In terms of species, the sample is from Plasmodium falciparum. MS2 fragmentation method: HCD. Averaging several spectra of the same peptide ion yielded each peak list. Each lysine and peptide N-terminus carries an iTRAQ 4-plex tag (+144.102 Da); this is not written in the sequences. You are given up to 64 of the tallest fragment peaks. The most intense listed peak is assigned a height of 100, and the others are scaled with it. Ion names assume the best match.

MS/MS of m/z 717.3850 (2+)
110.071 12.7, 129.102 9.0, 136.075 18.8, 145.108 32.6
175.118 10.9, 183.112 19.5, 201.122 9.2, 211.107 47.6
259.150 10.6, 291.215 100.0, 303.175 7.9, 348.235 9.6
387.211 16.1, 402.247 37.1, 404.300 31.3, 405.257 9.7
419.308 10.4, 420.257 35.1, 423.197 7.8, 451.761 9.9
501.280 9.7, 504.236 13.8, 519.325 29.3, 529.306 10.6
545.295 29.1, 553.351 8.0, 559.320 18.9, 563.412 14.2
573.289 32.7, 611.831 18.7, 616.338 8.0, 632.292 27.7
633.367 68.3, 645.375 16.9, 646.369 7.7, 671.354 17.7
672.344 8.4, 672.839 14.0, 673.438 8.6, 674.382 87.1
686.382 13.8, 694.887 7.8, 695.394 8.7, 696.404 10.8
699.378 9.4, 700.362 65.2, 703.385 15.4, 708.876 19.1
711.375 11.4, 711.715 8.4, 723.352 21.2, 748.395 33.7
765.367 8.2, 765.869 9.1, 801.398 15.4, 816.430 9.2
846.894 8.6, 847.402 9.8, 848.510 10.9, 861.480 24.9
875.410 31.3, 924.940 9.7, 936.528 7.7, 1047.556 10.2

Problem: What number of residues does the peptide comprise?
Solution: 9 residues in total.

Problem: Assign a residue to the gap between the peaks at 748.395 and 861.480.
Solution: The spacing of 113.085 matches leucine or isoleucine (L/I), whose residue mass is 113.084.

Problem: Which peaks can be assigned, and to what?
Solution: 145.108 whole tag | 259.150 b1 | 291.215 y1 | 387.211 b2 | 402.247 y2-18 | 420.257 y2 | 519.325 y3 | 545.295 a3 | 573.289 b3 | 616.338 y4-17 | 633.367 y4 | 708.876 prec-17^2 | 748.395 y5 | 801.398 b5 | 861.480 y6 | 1047.556 y7

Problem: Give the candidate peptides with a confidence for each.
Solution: NQWIDNVEK, high, 99%

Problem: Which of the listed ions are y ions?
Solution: y1, y2, y3, y4, y5, y6 and y7.

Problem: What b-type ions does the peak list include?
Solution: b1, b2, b3 and b5.

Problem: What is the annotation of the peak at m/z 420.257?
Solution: The ion y2 accounts for m/z 420.257: the last 2 residues (EK), charge 1+.